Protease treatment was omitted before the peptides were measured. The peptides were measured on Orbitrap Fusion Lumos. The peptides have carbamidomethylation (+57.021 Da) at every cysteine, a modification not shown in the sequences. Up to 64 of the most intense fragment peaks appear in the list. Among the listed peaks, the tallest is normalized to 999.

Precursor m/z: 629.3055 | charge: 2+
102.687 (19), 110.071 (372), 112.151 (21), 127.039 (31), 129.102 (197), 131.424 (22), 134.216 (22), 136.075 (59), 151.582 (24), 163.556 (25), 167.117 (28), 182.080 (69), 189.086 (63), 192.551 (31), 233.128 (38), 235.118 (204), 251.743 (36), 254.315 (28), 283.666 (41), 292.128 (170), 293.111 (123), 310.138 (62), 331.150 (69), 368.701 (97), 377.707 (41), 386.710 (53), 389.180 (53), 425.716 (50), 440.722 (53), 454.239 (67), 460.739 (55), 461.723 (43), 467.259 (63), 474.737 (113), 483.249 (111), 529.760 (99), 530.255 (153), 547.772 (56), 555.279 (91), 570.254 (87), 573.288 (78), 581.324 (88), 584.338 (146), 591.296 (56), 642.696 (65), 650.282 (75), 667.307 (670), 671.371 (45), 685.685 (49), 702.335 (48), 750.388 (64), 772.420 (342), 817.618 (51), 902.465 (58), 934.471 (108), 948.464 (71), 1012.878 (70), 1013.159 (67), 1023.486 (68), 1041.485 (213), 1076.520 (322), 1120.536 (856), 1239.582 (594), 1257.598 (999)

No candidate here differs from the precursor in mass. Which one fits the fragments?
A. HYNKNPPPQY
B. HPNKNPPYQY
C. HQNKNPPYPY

The answer is B, HPNKNPPYQY. How many b and y ions does each candidate match? 6 for A, 11 for B and 3 for C.

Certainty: firm, 99%
Fragment annotation:
110.07: imm H
136.08: imm Y
182.08: y1
235.12: b2
292.13: y2-H2O
293.11: y2-NH3
310.14: y2
331.15: b3-H2O
389.18: int PYQ
454.24: int PNKN
474.74: b8++
529.76: b9-H2O++
530.26: b9-NH3++
570.25: y4
573.29: b5-H2O
591.30: b5
650.28: y5-NH3
667.31: y5
948.46: b8
1023.49: y8
1076.52: b9
1120.54: y9
1257.60: precursor